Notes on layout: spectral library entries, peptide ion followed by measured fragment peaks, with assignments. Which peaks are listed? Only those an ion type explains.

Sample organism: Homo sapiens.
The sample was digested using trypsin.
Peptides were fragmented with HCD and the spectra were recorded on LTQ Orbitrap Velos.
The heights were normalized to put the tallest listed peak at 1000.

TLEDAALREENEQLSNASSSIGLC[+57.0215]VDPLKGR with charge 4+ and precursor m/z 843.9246
101.07[195] (Q immonium); 102.05[128] (E immonium); 133.04[58] (C(cam) immonium); 175.12[119] (y1); 187.14[1000] (a2); 197.13[58] (b2-H2O); 215.14[369] (b2); 232.14[92] (y2); 258.11[81] (DAA internal); 258.14[61] (SIG internal)
358.16[59] (LED internal); 570.37[447] (y5); 685.40[118] (y6); 784.47[90] (y7); 870.46[55] (b8); 944.49[157] (y8); 1057.58[63] (y9); 1114.60[369] (y10); 1128.55[64] (b10); 1242.60[55] (b11)
1314.71[62] (y12); 1371.64[143] (b12); 1499.71[73] (b13)
Probability: 99%